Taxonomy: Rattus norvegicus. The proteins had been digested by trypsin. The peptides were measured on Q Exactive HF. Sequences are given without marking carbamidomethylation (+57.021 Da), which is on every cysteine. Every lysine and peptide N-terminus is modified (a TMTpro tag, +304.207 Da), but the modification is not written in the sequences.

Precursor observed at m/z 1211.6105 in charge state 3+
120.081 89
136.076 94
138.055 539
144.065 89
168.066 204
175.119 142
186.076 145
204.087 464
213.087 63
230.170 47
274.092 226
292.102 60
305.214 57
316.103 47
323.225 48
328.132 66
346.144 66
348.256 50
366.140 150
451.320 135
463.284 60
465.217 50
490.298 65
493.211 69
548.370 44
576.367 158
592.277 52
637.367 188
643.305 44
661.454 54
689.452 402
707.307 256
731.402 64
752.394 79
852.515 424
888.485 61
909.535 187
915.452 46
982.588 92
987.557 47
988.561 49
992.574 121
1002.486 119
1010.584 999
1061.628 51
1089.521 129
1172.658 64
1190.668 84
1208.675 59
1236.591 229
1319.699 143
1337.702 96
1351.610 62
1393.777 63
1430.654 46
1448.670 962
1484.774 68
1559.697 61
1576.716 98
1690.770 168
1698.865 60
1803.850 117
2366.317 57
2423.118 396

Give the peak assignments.
b7 (1010.584), y12 (1448.670), b5 (852.515), b4 (689.452), int(PTM[+15.9949]FVD) (707.307), y10 (1236.591), y5 (637.367), b6 (909.535), y14 (1690.770), b3 (576.367), y1 (175.119), y9 (1089.521), b7-H2O (992.574), y8 (1002.486), y15 (1803.850), y13 (1576.716), b10-H2O (1337.702), immonium Y (136.076), a7 (982.588), immonium F (120.081), b9-H2O (1190.668), y6 (752.394), int(PTM[+15.9949]F) (493.211), b11-H2O (1484.774), int(PTM[+15.9949]) (346.144), int(PTM[+15.9949]-H2O) (328.132), y4 (490.298), int(PD) (213.087), y11 (1351.610), y13-NH3 (1559.697), b13-H2O (1698.865), b2 (463.284), b9 (1208.675), cleaved tag (305.214), a4 (661.454), int(PTM[+15.9949]FV) (592.277), y12-H2O (1430.654), y7 (915.452), a3 (548.370)

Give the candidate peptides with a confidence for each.
GTLLYGTPTM[+15.9949]FVDILNQPDFSSYDFTTIR
Match probability: 99%

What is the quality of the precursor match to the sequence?
m/z calculated: 1211.6100. Resulting error: +0.4 ppm.

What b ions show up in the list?
b2, b3, b4, b5, b6, b7 and b9.

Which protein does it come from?
Medium-chain acyl-CoA ligase ACSF2, mitochondrial (Acsf2, Q499N5), residues 350 to 378 (shared; other genes: 1).

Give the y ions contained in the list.
y1, y4, y5, y6, y7, y8, y9, y10, y11, y12, y13, y14 and y15.